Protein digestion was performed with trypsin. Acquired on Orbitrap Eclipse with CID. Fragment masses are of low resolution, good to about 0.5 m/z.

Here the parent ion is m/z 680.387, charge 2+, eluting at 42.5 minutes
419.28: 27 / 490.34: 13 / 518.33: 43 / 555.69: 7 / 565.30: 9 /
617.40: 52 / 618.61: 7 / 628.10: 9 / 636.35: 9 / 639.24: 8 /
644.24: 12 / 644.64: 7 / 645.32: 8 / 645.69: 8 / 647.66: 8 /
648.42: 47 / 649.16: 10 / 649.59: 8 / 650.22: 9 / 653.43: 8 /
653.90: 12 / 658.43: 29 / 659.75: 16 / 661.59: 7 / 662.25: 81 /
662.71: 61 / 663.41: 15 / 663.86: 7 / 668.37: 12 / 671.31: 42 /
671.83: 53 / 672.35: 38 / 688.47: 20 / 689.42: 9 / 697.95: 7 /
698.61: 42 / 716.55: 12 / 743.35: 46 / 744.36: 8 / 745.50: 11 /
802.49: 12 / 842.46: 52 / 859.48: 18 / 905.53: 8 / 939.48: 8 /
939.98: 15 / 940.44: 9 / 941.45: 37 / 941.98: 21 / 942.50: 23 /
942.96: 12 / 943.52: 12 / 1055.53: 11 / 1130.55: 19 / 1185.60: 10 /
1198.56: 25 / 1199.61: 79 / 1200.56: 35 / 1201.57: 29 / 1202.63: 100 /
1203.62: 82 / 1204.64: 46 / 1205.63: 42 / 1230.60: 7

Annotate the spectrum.
y8 at 672.35, y9 at 743.35, y10 at 842.46, y11 at 941.45, b1 at 419.28, b2 at 518.33, b3 at 617.40, b4 at 688.47, b5 at 745.50, b6 at 802.49, b7 at 859.48, b11 at 1185.60, b8-NH3 at 939.48, a2 at 490.34, precursor-H2O++ at 671.31, b4 iso1 at 689.42, y9 iso1 at 744.36

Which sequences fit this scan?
{"(+304.21)-NVVAGGGPTAGR": "99%"}

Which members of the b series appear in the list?
b1, b2, b3, b4, b5, b6, b7 and b11.

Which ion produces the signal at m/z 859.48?
m/z 859.48 is b7: the first 7 residues (NVVAGGG), charge 1+.

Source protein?
Aldehyde dehydrogenase (KY5_2591, A0A291Q7D2), residues 225 to 236.

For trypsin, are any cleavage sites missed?
No missed cleavages.